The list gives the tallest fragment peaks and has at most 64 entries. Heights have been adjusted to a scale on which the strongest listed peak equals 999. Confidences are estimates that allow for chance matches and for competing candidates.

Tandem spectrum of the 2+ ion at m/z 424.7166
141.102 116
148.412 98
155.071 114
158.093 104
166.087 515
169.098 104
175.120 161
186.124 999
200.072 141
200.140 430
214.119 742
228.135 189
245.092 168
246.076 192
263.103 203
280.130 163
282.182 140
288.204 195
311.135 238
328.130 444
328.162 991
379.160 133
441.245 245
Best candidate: NVNIQNF, probability 98%
Modifications: none
Precursor error: -0.2 ppm
Share of listed intensity explained: 69%
Bond coverage: 5 of 6
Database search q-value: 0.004
Termini: one end was not made by the enzyme
Order not shown by the fragments: N1-V2
Interpreted peaks: 166.087 = y1 | 186.124 = a2 | 200.140 = int. NI-CO | 214.119 = b2 | 228.135 = int. NI | 263.103 = y2-NH3 | 280.130 = y2 | 311.135 = b3-NH3 | 328.162 = b3 | 441.245 = b4

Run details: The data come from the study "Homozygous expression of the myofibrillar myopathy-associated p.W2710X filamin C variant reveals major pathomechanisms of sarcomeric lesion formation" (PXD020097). Sample source (organism): Mus musculus. Sample details: material: soleus muscle fiber sarcoplasm, laser-microdissected; extract: tryptic digest. Digested with trypsin. Instrument used: Q Exactive.